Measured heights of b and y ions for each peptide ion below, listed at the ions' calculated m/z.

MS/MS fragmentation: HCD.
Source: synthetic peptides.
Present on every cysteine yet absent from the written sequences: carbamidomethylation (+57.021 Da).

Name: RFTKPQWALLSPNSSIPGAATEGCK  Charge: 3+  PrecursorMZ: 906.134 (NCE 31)
147.113:0.050 y1
364.165:0.080 y3
405.224:0.050 b3
445.705:0.080 y9++
472.759:0.020 b7++
493.208:0.040 y4
508.277:0.070 b8++
533.319:0.060 b4
564.819:0.090 b9++
594.255:0.100 y5
621.361:0.050 b10++
664.877:0.040 b11++
665.292:0.070 y6
736.329:0.040 y7
758.431:0.040 b6
770.425:0.020 b13++
793.351:0.070 y8
857.457:0.020 b15++
890.404:1.000 y9
1003.488:0.050 y10
1015.547:0.050 b8
1090.520:0.040 y11
1128.631:0.040 b9
1177.552:0.050 y12
1241.715:0.090 b10
1328.747:0.120 b11
1388.647:0.120 y14
1475.679:0.050 y15
1539.843:0.020 b13

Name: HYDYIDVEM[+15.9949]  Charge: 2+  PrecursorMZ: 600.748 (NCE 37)
166.053:1.000 y1
295.096:0.080 y2
301.130:0.510 b2
416.156:0.340 b3
579.220:0.400 b4
692.304:0.150 b5
807.331:0.580 b6
906.399:0.060 b7
1035.442:0.020 b8

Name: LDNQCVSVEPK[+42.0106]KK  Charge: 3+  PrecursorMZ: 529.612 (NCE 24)
147.113:0.010 y1
229.118:0.240 b2
271.687:0.040 y4++
336.208:0.010 y5++
343.161:0.030 b3
385.742:0.010 y6++
429.258:0.070 y7++
471.220:0.020 b4
478.792:0.050 y8++
542.366:0.170 y4
558.808:0.190 y9++
622.837:0.130 y10++
631.250:0.040 b5
671.409:0.050 y5
679.858:1.000 y11++
730.319:0.020 b6
737.372:0.980 y12++
770.477:0.040 y6
817.351:0.020 b7
857.509:0.100 y7
956.578:0.020 y8
1116.608:0.020 y9

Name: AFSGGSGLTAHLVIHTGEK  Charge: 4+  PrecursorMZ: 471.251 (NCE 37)
147.113:1.000 y1
219.113:0.440 b2
276.155:0.090 y2
333.177:0.330 y3
434.225:0.560 y4
440.254:0.090 y12+++
517.293:0.410 y9++
552.812:0.110 y10++
571.283:0.580 y5
603.336:0.340 y11++
659.878:0.110 y12++
684.367:0.430 y6
688.388:0.250 y13++
731.904:0.070 y14++
760.415:0.190 y15++
783.436:0.650 y7
788.926:0.130 y16++
896.520:0.500 y8
1033.579:0.250 y9
1104.616:0.130 y10
1205.664:0.070 y11

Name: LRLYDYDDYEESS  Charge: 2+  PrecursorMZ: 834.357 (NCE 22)
106.050:0.140 y1
193.082:0.860 y2
270.192:0.100 b2
322.124:0.340 y3
383.277:0.040 b3
451.167:0.170 y4
527.746:0.080 b8++
546.340:0.180 b4
609.277:0.160 b9++
614.230:0.070 y5
661.367:0.200 b5
673.799:0.760 b10++
738.320:1.000 b11++
781.836:0.690 b12++
824.430:0.190 b6
844.284:0.020 y7
939.457:0.200 b7
1007.348:0.030 y8
1054.484:0.450 b8
1122.375:0.020 y9
1217.547:0.620 b9
1346.590:0.800 b10
1398.522:0.010 y11
1475.633:0.600 b11
1562.665:0.020 b12

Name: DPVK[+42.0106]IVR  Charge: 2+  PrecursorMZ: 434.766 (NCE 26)
175.119:0.160 y1
213.087:0.230 b2
274.187:0.200 y2
279.192:0.020 y4++
312.155:0.120 b3
328.726:0.160 y5++
377.253:0.740 y6++
387.271:0.370 y3
482.261:0.120 b4
557.377:1.000 y4
595.345:0.060 b5
656.445:0.520 y5
694.413:0.030 b6
753.498:0.030 y6

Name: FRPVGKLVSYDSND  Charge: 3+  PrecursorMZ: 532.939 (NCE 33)
134.045:0.720 y1
248.088:0.180 y2
304.177:0.530 b2
335.120:0.030 y3
343.211:0.110 b6++
399.753:0.350 b7++
449.287:0.480 b8++
492.803:0.360 b9++
500.298:0.250 b4
557.319:0.190 b5
574.335:0.500 b10++
631.848:1.000 b11++
675.364:0.110 b12++
685.414:0.340 b6
732.386:0.090 b13++
798.498:0.160 b7
897.567:0.150 b8
984.599:0.040 b9